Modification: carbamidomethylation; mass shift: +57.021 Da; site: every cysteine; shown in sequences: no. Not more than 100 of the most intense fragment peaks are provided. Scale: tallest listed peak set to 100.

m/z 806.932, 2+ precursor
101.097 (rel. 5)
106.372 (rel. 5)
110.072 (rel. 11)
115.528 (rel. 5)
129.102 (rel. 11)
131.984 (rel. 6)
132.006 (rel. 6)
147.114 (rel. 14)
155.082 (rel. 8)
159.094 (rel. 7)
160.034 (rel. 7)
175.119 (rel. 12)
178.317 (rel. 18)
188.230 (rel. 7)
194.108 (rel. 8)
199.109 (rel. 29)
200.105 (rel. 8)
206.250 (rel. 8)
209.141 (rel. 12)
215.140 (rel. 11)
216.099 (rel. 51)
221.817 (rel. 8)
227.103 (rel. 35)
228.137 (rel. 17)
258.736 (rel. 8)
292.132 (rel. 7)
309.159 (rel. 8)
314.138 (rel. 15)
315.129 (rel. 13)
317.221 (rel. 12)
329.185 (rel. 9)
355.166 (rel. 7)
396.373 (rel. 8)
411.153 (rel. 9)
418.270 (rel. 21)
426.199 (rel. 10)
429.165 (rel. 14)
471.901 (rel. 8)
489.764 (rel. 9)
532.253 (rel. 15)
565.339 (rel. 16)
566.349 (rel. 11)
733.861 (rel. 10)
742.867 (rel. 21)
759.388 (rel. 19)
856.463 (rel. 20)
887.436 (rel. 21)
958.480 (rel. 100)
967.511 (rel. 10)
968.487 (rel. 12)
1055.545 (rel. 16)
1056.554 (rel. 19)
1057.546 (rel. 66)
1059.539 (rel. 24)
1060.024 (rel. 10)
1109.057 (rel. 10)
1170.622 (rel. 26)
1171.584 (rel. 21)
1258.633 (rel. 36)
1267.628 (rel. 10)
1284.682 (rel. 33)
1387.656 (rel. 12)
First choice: TNINLVAQNINENR [very strong, 99%]
Formula: C66H113N23O24; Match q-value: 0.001; Precursor neutral mass: 1611.849 Da; Order not fixed by the main ion series: T1-N2, N9-I10, N11-N13
Fragment ions: y1 = 175.119 | b2 = 216.099 | b3 = 329.185 | b4-NH3 = 426.199 | y4 = 532.253 | y6 = 759.388 | y7 = 887.436 | y8 = 958.480 | y9 = 1057.546 | y10 = 1170.622 | y11-NH3 = 1267.628 | y11 = 1284.682
Probable co-eluting peptide: AGPESDAQYQFTGIK/2 at m/z 806.40, with y1 = 147.114 | y3 = 317.221 | b4 = 355.166 | y4 = 418.270 | y5 = 565.339 | y7 = 856.463

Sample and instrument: The peptides come from proteins digested with trypsin. The instrument was Orbitrap Fusion Lumos, and the fragmentation method was HCD.